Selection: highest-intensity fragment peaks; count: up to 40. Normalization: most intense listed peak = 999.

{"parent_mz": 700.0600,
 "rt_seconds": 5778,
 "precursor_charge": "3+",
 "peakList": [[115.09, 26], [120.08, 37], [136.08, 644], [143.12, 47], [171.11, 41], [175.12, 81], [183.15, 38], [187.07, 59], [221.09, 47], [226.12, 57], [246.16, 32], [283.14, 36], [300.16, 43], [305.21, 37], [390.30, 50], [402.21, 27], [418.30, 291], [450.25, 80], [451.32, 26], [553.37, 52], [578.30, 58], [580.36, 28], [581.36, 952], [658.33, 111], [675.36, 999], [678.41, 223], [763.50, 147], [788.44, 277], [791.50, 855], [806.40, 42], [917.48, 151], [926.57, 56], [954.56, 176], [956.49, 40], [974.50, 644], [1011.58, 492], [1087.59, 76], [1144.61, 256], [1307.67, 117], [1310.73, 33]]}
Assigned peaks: y1 = 175.12, y2 = 246.16, y4 = 450.25, y5 = 578.30, y6 = 675.36, y7 = 788.44, y8 = 917.48, y9 = 974.50, y10 = 1087.59, y11 = 1144.61, y12 = 1307.67, b1 = 418.30, b2 = 581.36, b3 = 678.41, b4 = 791.50, b5 = 954.56, b6 = 1011.58, b9 = 1310.73, y6-NH3 = 658.33, y9-H2O = 956.49, a1 = 390.30, a2 = 553.37, a4 = 763.50, a5 = 926.57, int GL-CO = 143.12, int GL = 171.11, int GE = 187.07, int YG = 221.09, int PQ = 226.12, int PQG = 283.14, int LGE = 300.16, imm. F = 120.08, imm. Y = 136.08, intact tag = 305.21
Leading candidate: [+304.2071]-LYPLYGLGELPQGFAR
Chance of being right: 0.99
Modified residues: a TMTpro tag on the N-terminus | Calculated mass: 2097.1584 Da | Share of listed intensity explained: 97% | Bonds covered: 14 of 15 | Observed mass: 2097.158 Da | Specificity: one end was not made by the enzyme | Order taken from the database: G13-F14

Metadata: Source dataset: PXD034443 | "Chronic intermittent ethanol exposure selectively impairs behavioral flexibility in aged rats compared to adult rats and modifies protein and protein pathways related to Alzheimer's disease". Taxonomy: Rattus norvegicus. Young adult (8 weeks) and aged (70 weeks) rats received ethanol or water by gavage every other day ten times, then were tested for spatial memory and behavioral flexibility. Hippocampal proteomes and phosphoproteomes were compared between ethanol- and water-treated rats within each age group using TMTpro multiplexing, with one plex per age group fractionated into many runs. Recorded for this sample: material: hippocampus; time: aged (70 weeks old at start); tmt mix: ethanol gavage and water gavage rats; fraction: 18. Proteins were proteolysed with trypsin. Analysis was carried out on Q Exactive HF.